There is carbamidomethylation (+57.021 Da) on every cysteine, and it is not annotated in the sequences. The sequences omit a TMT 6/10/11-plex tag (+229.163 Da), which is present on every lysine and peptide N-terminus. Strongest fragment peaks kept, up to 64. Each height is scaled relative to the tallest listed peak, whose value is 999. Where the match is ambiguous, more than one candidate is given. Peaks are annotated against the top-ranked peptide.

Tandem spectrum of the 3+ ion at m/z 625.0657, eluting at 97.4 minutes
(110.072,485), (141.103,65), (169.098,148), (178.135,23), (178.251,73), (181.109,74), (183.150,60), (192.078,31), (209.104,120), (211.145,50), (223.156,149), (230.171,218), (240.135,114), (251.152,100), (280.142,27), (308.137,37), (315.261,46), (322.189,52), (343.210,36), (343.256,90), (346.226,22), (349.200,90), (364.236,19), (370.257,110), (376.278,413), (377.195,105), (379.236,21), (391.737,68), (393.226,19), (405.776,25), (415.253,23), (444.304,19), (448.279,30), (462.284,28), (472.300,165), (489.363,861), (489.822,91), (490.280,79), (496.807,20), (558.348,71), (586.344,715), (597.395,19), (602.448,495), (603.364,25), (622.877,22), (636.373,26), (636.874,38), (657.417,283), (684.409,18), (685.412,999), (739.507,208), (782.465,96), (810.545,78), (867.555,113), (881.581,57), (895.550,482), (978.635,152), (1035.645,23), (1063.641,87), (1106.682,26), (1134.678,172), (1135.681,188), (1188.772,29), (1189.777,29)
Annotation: 376.278 is y(1); 489.363 is y(2); 602.448 is y(3); 739.507 is y(4); 370.257 is y(4)++; 810.545 is y(5); 405.776 is y(5)++; 881.581 is y(6); 978.635 is y(7); 489.822 is y(7)++; 1188.772 is y(9); 343.256 is b(1); 472.300 is b(2); 586.344 is b(3); 685.412 is b(4); 782.465 is b(5); 895.550 is b(6); 1063.641 is b(8); 1134.678 is b(9); 636.373 is b(10)++; 684.409 is b(11)-NH3++; 315.261 is a(1); 444.304 is a(2); 558.348 is a(3); 657.417 is a(4); 867.555 is a(6); 1035.645 is a(8); 1106.682 is a(9); 141.103 is internal PA-CO; 169.098 is internal PA; 181.109 is internal AH-CO; 183.150 is internal PL-CO; 209.104 is internal AH; 211.145 is internal PL; 223.156 is internal HI-CO; 240.135 is internal PAA; 251.152 is internal HI; 280.142 is internal AAH; 322.189 is internal AHI; 364.236 is internal HII; 377.195 is internal PAAH; 379.236 is internal PLPA; 393.226 is internal AAHI; 490.280 is internal PAAHI; 603.364 is internal PAAHII; 110.072 is H immonium; 230.171 is tag ion; 636.874 is b(10)++ isotope; 1135.681 is b(9) isotope; 1189.777 is y(9) isotope
What it could be: {"LENVPLPAAHIIK": 0.99}
Modifications: only the fixed ones | Elemental formula: C82[13C]8H151N19[15N]2O21 | Calculated mass: 1872.1602 Da | Precursor error: +8.0 ppm | Matched intensity: 94% | Bond coverage: 12 of 12 | Order taken from the database: none

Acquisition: Organism(s): Desulfitobacterium hafniense DCB-2. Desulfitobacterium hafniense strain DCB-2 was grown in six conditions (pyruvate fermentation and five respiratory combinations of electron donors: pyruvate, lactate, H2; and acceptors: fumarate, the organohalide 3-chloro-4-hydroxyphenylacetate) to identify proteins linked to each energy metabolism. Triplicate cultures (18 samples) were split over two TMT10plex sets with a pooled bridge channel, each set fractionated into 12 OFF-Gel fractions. Sample conditions: strain: DCB-2; material: cells; extract: OFF-Gel peptide fraction; fraction: 09. The proteins were cleaved with trypsin. MS instrument: Orbitrap Fusion Lumos | fragmentation: HCD.